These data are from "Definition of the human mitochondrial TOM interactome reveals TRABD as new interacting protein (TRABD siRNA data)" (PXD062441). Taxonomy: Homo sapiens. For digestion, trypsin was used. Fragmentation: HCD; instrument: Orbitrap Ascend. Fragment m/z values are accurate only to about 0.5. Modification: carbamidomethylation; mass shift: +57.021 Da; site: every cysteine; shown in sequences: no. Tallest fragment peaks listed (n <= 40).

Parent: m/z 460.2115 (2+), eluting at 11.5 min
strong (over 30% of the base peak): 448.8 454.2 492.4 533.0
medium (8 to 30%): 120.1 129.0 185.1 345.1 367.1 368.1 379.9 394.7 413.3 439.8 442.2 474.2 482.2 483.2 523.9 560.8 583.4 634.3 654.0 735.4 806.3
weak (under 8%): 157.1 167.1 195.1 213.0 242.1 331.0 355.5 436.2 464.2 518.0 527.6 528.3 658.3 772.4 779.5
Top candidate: LATCSSDR[Label:13C(6)15N(4)]
How sure: 0.99
Modifications: a heavy SILAC label on R8; Backbone bonds with an ion: 3 of 7; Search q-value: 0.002; Protein's organism: Homo sapiens; Observed mass: 918.408 Da
Fragment matches:
474.2 y4
634.3 y5
806.3 y7
394.7 y7-H2O²⁺
157.1 a2
185.1 y1 or b2
735.4 y6 or b7